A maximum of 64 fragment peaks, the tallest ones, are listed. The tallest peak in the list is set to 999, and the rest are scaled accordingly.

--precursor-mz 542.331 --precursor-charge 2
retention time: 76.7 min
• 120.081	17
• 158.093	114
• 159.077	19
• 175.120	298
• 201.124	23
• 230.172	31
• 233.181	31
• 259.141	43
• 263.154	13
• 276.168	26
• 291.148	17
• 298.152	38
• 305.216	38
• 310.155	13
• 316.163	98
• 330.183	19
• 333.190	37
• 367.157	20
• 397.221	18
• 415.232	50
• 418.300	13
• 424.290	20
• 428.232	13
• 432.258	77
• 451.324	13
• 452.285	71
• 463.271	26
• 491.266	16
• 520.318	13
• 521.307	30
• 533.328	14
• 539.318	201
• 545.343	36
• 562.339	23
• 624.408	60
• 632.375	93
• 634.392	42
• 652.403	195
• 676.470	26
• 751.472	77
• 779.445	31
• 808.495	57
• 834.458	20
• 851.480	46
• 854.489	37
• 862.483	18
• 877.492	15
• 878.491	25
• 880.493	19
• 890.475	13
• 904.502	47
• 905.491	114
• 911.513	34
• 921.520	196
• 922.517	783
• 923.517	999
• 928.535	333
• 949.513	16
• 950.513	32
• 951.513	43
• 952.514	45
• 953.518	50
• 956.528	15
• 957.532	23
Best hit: [+304.2071]-FSIVGTR
Match confidence: very high
PTMs: a TMTpro tag on the N-terminus; Chemical formula: C43[13C]7H83N11[15N]2O13; Calculated mass: 1082.6409 Da; Intensity explained: 34%; Bond coverage: 6 of 6; Precursor neutral mass: 1082.647 Da; Order taken from the database: none
Peaks accounted for: imm. F 120.08 | y1-NH3 158.09 | y1 175.12 | y2-NH3 259.14 | y2 276.17 | cleaved tag 305.22 | y3-NH3 316.16 | y3 333.19 | y4-NH3 415.23 | a1 424.29 | y4 432.26 | b1 452.29 | b2-H2O 521.31 | precursor-H2O²⁺ 533.33 | b2 539.32 | y5 545.34 | a3 624.41 | y6 632.38 | b3-H2O 634.39 | b3 652.40 | b4 751.47 | b5 808.50

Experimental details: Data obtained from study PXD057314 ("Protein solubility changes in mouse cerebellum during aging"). The sample was prepared from Mus musculus. The study examines how protein solubility in mouse cerebellum changes with age, profiling soluble and insoluble (insolubilome) tissue fractions. Samples were pooled in one 18-plex TMT set, and each run is one basic pH reverse phase fraction of that pooled mix. Conditions of this sample: run type: fraction series; material: cerebellum; fraction: 20. The enzyme used for digestion was trypsin. Instrument: Orbitrap Exploris 480; fragmentation: HCD.